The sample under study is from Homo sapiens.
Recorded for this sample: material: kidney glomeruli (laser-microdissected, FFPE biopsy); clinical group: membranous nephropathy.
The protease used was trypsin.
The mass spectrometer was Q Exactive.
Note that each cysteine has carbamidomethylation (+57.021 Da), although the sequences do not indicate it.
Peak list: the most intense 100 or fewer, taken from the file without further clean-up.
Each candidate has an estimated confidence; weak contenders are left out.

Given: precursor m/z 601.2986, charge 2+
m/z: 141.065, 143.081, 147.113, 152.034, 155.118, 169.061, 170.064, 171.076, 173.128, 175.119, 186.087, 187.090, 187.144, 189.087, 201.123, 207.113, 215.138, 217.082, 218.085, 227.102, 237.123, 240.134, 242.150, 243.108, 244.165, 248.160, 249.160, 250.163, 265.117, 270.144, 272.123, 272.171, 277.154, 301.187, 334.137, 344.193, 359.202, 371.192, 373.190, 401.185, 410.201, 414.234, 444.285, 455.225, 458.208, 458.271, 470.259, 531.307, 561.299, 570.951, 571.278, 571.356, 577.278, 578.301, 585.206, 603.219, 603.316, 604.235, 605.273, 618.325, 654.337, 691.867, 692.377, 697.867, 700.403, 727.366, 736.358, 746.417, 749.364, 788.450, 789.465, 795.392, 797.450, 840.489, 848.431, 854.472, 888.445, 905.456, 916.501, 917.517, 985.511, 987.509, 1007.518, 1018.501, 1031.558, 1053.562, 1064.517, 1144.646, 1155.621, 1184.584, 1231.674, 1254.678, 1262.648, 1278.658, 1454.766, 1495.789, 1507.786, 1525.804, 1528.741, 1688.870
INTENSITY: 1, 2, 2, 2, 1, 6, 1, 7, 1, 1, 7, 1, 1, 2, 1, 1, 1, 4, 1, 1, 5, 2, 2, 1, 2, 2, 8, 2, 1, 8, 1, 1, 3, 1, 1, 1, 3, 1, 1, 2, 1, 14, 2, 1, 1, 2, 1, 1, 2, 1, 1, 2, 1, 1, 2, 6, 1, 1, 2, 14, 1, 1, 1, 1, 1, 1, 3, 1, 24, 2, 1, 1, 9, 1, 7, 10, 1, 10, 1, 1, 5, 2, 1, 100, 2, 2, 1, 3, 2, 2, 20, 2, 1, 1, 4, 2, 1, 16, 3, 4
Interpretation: SEMGPELVSPR
Confidence: strong
Modifications: none
Elemental formula: C50H84N14O18S
Calculated mass: 1200.5809 Da
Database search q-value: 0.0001
Source protein: Nephrin (NPHS1, O60500)
Location: 116-126
Observed mass: 1200.583 Da
Order not shown by the fragments: S1-E2
Matched peaks: 175.12 -> y1 | 189.09 -> a2 | 217.08 -> b2 | 218.09 -> b2 13C | 272.17 -> y2 | 359.20 -> y3 | 458.27 -> y4 | 571.36 -> y5 | 700.40 -> y6 | 797.45 -> y7 | 854.47 -> y8 | 985.51 -> y9